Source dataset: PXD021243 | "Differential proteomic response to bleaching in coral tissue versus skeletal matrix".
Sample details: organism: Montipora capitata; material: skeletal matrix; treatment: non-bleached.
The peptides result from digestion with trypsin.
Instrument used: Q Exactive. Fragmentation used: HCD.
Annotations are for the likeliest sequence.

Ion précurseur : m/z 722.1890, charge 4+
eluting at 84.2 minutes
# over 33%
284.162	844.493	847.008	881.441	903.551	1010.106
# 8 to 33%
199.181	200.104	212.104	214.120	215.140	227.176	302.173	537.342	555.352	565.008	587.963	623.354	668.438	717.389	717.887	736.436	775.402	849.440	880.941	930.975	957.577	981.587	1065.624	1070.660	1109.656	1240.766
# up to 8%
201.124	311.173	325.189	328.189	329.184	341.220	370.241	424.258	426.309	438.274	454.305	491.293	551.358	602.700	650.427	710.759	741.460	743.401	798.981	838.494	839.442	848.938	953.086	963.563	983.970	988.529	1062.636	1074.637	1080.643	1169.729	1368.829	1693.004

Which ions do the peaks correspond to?
844.49: y8, 957.58: y9, 1070.66: y10, 1169.73: y11, 1240.77: y12, 1368.83: y13, 741.46: y14(2+), 1693.00: y16, 847.01: y16(2+), 565.01: y16(3+), 903.55: y17(2+), 602.70: y17(3+), 953.09: y18(2+), 1010.11: y20(2+), 1109.66: y22(2+), 227.18: b2, 454.31: b5, 555.35: b6, 668.44: b7, 981.59: b11, 1080.64: b12, 838.49: y16-NH3(2+), 1065.62: y21-NH3(2+), 537.34: b6-H2O, 650.43: b7-H2O, 963.56: b11-H2O, 1062.64: b12-H2O, 199.18: a2, 426.31: a5, 200.10: int. AQ, 201.12: int. VT, 212.10: int. PN, 214.12: int. GGV, 215.14: int. TI, 325.19: int. LPN, 329.18: int. AGVT, 341.22: int. LAGV, 424.26: int. VLPN, 438.27: int. LPNI, 623.35: int. PNIQAV

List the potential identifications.
LLAGVTIAQGGVLPNIQAVLLPKKTAGDK
Probability: 0.99
Next best: none close

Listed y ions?
y8, y9, y10, y11, y12, y13, y14, y16, y17, y18, y20 and y22.

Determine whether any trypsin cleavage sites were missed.
2 in total, after K23 and K24.

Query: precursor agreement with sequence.
We calculate m/z 722.1851, so the error is +5.4 ppm.